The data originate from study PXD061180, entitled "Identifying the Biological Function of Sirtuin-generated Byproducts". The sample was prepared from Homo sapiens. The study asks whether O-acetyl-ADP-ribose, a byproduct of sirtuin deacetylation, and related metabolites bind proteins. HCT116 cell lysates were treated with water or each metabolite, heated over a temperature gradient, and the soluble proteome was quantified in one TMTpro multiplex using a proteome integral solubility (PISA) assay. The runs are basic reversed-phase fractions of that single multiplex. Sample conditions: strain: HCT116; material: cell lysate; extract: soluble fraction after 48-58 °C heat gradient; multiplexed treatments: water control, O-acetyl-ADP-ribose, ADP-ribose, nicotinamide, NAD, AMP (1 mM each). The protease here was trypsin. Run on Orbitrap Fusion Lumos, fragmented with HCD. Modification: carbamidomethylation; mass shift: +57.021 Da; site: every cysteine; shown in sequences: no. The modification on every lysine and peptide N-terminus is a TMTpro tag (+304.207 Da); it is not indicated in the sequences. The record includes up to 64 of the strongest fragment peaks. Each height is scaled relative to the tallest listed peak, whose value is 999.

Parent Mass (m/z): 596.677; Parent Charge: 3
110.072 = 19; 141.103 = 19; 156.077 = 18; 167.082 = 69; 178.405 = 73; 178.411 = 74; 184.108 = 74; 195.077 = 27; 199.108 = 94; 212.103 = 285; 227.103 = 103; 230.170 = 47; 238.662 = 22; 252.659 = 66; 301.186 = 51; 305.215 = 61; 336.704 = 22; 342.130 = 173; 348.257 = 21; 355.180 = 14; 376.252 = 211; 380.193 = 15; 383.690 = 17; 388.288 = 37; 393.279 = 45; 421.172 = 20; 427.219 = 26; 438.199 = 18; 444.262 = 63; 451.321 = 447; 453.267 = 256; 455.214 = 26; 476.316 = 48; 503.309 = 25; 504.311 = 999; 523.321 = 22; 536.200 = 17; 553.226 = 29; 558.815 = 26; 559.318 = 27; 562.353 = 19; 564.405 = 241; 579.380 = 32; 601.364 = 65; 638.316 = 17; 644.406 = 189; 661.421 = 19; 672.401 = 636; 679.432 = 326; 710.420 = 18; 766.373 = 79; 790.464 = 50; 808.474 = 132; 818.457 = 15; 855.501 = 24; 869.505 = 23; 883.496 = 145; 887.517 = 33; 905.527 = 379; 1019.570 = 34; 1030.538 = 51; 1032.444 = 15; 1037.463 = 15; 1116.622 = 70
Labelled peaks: y1 +K at 451.321, y2 +L at 564.405, y3 +D at 679.432, y4 +E at 808.474, y5 +P at 905.527, y5++ at 453.267, y6 +N at 1019.570, y7 +P at 1116.622, y7++ at 558.815, b1 +A at 376.252, b2 +Q at 504.311, b3 +P at 601.364, b4 +A at 672.401, b6 +PN at 883.496, y3-H2O at 661.421, y4-H2O at 790.464, y5-H2O at 887.517, y5-H2O++ at 444.262, a1 at 348.257, a2 at 476.316, a4 at 644.406, a6 at 855.501, internal PN-CO at 184.108, internal PE-CO at 199.108, internal PN at 212.103, internal PE at 227.103, internal PED at 342.130, internal PAPN at 380.193, internal PNPE at 438.199, internal PEDL at 455.214, internal PNPED at 553.226, whole tag at 305.215, y7++ isotope at 559.318
Interpretation: AQPAPNPEDLK (prob. 99%)
Calculated mass: 1787.0074 Da
Matched intensity: 84%
Protein match: Alpha-2-macroglobulin (A2M, Q7SIH1)
Organism: Bos taurus
Observed mass: 1787.009 Da
Order not shown by the fragments: none